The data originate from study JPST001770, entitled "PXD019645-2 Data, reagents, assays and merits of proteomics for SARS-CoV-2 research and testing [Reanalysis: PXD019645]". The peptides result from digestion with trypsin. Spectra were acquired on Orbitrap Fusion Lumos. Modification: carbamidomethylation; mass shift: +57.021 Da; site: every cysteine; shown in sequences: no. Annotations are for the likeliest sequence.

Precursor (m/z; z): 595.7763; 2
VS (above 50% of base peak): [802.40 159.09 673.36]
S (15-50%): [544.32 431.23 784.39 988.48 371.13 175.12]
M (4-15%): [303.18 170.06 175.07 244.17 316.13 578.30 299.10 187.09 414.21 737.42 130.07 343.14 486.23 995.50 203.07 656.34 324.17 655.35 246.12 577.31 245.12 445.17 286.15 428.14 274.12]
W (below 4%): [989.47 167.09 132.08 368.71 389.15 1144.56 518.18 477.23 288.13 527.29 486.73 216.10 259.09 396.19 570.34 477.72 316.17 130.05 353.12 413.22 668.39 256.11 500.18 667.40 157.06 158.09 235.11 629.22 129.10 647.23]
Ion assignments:
158.09: y1-NH3
159.09: W immonium
175.07: a2
175.12: y1
203.07: b2
246.12: internal SW-CO
256.11: internal SW-H2O
259.09: internal EE
274.12: internal SW
286.15: y2-NH3
288.13: internal WE-CO
303.18: y2
316.13: internal WE
371.13: b3-H2O
389.15: b3
414.21: y3-NH3
431.23: y3
445.17: internal WEE
486.23: y7-NH3²⁺
500.18: b4-H2O
518.18: b4
527.29: y4-NH3
544.32: y4
629.22: b5-H2O
647.23: b5
655.35: y5-H2O
656.34: y5-NH3
673.36: y5
784.39: y6-H2O
802.40: y6
988.48: y7
Best hit: DSWEEIQQR, probability 0.99
Cleavages seen: 7 of 8